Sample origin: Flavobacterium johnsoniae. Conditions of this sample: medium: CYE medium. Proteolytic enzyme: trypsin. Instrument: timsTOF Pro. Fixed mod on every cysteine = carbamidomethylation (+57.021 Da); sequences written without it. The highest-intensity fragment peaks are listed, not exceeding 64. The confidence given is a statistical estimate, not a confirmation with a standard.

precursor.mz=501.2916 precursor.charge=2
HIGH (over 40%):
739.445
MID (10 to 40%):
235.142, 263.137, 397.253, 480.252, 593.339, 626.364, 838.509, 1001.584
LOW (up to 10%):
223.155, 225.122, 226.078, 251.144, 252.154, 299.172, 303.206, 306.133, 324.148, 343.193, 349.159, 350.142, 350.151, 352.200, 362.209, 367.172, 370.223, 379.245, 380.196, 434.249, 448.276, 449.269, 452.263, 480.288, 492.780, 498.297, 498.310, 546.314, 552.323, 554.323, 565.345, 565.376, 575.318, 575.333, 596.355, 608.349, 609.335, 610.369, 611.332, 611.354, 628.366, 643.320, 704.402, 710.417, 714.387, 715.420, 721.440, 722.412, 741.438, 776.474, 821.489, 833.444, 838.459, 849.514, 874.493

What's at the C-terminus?
Lysine (K)

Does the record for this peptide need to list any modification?
No, none.

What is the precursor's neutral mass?
Mass (neutral) 1000.569 Da, computed as (m/z − 1.00728) × 2.

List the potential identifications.
YVIQTHLK
Confidence: 0.99
Other contenders: none close

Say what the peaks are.
y3 at 397.253 | y4 at 498.297 | y5 at 626.364 | y6 at 739.445 | y6²⁺ at 370.223 | y7 at 838.509 | b2 at 263.137 | y3-H2O at 379.245 | y4-H2O at 480.288 | y5-H2O at 608.349 | y5-NH3 at 609.335 | y6-H2O at 721.440 | y6-NH3 at 722.412 | y7-NH3 at 821.489 | b7-NH3 at 838.459 | a2 at 235.142 | precursor-NH3²⁺ at 492.780 | internal IQT at 343.193 | internal QTH-H2O at 349.159 | internal QTH at 367.172 | internal IQTH at 480.252

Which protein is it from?
Probable alpha-L-glutamate ligase (SAMN05444388_105330, A0A1M5PDZ4), residues 91 to 98.

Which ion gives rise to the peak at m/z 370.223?
Ion y6²⁺ is the peak at m/z 370.223: the last 6 residues (IQTHLK), charge 2+.

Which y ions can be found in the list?
y3, y4, y5, y6 and y7.

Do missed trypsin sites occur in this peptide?
Zero.